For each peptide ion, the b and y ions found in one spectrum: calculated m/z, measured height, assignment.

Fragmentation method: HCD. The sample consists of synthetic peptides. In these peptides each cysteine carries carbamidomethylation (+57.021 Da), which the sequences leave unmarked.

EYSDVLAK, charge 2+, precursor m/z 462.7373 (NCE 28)
[147.113,210] "y1"
[218.150,400] "y2"
[293.113,20] "b2"
[316.684,50] "y6++"
[331.234,360] "y3"
[398.216,40] "y7++"
[430.302,270] "y4"
[545.329,260] "y5"
[632.361,1000] "y6"
[795.425,70] "y7"

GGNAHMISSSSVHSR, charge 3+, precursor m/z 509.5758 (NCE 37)
[115.050,70] "b2"
[175.119,290] "y1"
[200.109,390] "y3++"
[229.093,160] "b3"
[249.643,100] "y4++"
[262.151,400] "y2"
[293.159,70] "y5++"
[300.130,20] "b4"
[336.675,80] "y6++"
[380.191,20] "y7++"
[399.210,1000] "y3"
[423.707,60] "y8++"
[437.189,290] "b5"
[498.278,340] "y4"
[568.230,440] "b6"
[585.310,540] "y5"
[614.299,70] "y11++"
[672.342,360] "y6"
[681.314,320] "b7"
[759.374,290] "y7"
[768.346,110] "b8"
[846.406,480] "y8"
[855.378,20] "b9"
[959.490,200] "y9"
[1090.531,90] "y10"

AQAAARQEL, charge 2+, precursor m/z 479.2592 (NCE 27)
[132.102,20] "y1"
[200.103,430] "b2"
[271.140,120] "b3"
[342.177,20] "b4"
[413.712,10] "b8++"
[443.741,20] "y8++"
[545.304,50] "y4"
[569.315,10] "b6"
[616.341,130] "y5"
[687.378,310] "y6"
[697.374,20] "b7"
[758.416,1000] "y7"
[826.417,30] "b8"

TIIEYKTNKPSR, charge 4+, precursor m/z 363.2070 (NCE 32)
[175.119,240] "y1"
[180.106,80] "y3++"
[215.139,380] "b2"
[262.151,140] "y2"
[301.174,30] "y5++"
[351.698,90] "y6++"
[359.204,970] "y3"
[412.563,30] "y10+++"
[415.746,390] "y7++"
[487.299,180] "y4"
[497.277,460] "y8++"
[561.799,390] "y9++"
[601.342,370] "y5"
[618.341,120] "y10++"
[702.389,1000] "y6"
[830.484,240] "y7"
[993.548,50] "y8"
[1122.590,20] "y9"